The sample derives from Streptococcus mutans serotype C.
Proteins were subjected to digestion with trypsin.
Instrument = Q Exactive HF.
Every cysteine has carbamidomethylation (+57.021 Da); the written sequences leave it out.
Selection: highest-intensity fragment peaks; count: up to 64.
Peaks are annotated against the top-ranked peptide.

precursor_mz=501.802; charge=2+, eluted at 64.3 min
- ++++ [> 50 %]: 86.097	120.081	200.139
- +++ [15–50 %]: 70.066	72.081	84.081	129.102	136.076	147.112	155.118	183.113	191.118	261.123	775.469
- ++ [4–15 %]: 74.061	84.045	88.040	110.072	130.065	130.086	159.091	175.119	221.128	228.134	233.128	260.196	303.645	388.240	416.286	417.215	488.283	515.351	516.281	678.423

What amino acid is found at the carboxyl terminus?
The residue is lysine (K).

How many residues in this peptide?
It contains 9 residues.

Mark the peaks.
147.112	y1
260.196	y2
416.286	y4
515.351	y5
678.423	y6
775.469	y7
388.240	y7^2
228.134	b2
129.102	y1-H2O
130.086	y1-NH3
200.139	a2
233.128	int(PY-CO)
261.123	int(PY)
417.215	int(PYVG)
516.281	int(PYVGV)
70.066	imm P
72.081	imm V
84.081	imm K-NH3
86.097	imm L/I
136.076	imm Y

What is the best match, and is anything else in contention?
NLPYVGVLK, secure

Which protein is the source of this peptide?
Hypoxanthine-guanine phosphoribosyltransferase (hpt, Q8DWM8), residues 166 to 174.

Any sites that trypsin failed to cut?
None.